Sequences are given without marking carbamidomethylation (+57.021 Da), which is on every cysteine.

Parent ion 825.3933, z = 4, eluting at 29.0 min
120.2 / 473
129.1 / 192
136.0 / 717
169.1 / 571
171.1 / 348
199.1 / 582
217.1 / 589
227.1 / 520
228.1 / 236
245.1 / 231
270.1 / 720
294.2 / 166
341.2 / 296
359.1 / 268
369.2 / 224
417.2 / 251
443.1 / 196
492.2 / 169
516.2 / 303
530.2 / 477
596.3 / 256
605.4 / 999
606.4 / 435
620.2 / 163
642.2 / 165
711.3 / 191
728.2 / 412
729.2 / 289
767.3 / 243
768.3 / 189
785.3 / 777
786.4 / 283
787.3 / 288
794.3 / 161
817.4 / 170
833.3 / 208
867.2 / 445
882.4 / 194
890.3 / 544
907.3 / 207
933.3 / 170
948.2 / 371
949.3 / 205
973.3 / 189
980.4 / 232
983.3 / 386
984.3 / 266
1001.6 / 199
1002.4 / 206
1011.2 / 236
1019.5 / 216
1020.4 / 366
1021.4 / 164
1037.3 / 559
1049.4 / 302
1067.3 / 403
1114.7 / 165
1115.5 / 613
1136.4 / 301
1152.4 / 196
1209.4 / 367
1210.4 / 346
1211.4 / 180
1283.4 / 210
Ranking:
1. FPHPGTQFVEFSPCENYLVTYGPTPTGQK: fairly high, 90%
Calculated mass: 3297.5441 Da
Explained intensity: 29%
Bonds covered: 7 of 28
From protein: Eukaryotic translation initiation factor 3 subunit B (eIF3b, Q0E940)
Species: Drosophila melanogaster
Neutral mass: 3297.544 Da
Order not fixed by the main ion series: F1-P2, H3-Y17, L18-V19, P23-T24, P25-K29
Marked peaks: 530.2: y5+, 728.2: y7+, 785.3: y8+, 948.2: y9+, 1049.4: y10+, 245.1: b2+, 1019.5: b17++, 711.3: y7-NH3+, 767.3: y8-H2O+, 227.1: b2-H2O+, 217.1: a2+ or y4++, 120.2: Imm-F, 136.0: Imm-Y, 786.4: y8+ isotope, 949.3: y9+ isotope

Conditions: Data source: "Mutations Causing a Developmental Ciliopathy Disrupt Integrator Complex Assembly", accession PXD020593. The study's record names Drosophila melanogaster and Homo sapiens. Sample details: strain: S2. Digested with trypsin. Acquisition was done on Orbitrap Fusion. Fragment tolerance: 0.5 m/z.